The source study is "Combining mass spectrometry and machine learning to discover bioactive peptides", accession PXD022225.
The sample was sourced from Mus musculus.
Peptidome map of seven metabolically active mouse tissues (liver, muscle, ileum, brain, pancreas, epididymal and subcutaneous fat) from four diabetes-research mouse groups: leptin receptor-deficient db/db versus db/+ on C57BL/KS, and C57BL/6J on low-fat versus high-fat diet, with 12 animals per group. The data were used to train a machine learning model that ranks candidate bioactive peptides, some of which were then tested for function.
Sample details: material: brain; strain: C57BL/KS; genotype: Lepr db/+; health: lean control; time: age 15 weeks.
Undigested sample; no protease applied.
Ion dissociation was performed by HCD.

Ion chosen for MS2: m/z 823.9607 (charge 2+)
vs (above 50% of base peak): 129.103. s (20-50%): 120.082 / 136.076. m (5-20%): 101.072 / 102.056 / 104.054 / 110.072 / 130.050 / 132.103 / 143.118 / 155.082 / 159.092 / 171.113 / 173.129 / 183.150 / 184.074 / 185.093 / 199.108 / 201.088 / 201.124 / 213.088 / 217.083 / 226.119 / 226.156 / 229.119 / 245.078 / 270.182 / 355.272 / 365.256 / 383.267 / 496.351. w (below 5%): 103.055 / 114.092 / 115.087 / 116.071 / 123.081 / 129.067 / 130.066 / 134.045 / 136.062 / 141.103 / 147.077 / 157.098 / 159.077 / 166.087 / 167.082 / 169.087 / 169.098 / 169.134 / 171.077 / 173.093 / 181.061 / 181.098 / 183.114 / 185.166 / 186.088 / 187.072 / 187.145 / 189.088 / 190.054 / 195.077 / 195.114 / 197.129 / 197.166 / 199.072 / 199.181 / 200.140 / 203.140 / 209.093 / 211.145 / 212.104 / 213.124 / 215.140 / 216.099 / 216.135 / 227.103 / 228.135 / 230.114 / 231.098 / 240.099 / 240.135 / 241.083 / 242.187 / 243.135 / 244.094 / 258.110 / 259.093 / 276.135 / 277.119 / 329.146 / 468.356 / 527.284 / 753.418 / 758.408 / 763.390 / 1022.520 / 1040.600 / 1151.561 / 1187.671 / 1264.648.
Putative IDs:
- (+42.01)-VKLIESKEAFQEAL | high
Elemental formula: C75H123N17O24 | Error: +8.6 ppm | Intensity explained: 26% | Bond coverage: 9 of 13 | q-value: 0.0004 | Protein's organism: Mus musculus | Precursor neutral mass: 1645.907 Da | Residues whose order the peaks leave open: S6-A9, Q11-E12
Peak labels: imm. Q 101.072; imm. E 102.056; a(1) 114.092; imm. F 120.082; y(1) 132.103; y(2) 203.140; a(2) 242.187; b(2) 270.182; internal QEA 329.146; a(3) 355.272; b(3)-H2O 365.256; b(3) 383.267; a(4) 468.356; b(4) 496.351; y(13) 2+ 753.418; b(13) 2+ 758.408; y(9) 1022.520; b(9) 1040.600; y(10) 1151.561; b(10) 1187.671; y(11) 1264.648